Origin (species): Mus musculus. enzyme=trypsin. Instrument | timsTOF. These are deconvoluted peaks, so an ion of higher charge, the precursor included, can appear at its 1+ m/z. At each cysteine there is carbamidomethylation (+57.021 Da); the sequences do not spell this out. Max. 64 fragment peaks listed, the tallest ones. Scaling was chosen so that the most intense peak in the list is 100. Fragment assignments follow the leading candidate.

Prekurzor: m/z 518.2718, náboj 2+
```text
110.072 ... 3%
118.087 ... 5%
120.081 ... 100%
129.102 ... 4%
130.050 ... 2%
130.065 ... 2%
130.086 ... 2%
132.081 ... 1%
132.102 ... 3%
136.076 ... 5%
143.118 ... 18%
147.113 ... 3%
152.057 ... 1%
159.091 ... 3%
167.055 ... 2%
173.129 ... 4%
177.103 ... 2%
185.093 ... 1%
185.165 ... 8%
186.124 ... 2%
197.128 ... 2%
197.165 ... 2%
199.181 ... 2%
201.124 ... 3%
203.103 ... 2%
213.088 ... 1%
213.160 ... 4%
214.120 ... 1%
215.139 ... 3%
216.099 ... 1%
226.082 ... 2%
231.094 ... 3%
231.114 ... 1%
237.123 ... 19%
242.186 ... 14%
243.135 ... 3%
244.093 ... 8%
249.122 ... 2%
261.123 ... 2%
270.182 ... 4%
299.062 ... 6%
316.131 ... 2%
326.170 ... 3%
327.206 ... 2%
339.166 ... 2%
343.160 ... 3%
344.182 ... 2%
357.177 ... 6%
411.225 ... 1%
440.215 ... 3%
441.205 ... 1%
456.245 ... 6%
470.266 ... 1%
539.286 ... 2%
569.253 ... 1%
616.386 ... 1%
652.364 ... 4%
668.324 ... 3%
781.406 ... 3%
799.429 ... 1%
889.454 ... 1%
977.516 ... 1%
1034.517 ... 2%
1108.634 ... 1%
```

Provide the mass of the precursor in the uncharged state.
By the relation M = (m/z − 1.00728) × 2, M is 1034.529 Da.

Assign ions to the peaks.
237.123 y2 +FA; 213.160 b2 +LV; 327.206 b3 +N; 456.245 b4 +E; 652.364 b6-H2O; 781.406 b7-H2O; 185.165 a2; 186.124 VN-CO internal; 197.128 LT-H2O internal; 214.120 VN internal; 215.139 LT internal; 216.099 NE-CO internal; 226.082 NE-H2O internal; 243.135 EL internal; 244.093 NE internal; 326.170 ELT-H2O internal; 339.166 NEL-H2O internal; 343.160 VNE internal; 344.182 ELT internal; 357.177 NEL internal; 120.081 imm(F)

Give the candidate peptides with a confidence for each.
LVNELTEFA
Estimated confidence: 0.95
Not ruled out: none

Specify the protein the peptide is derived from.
Albumin (ALB, P02769, Bos taurus), residues 66 to 74.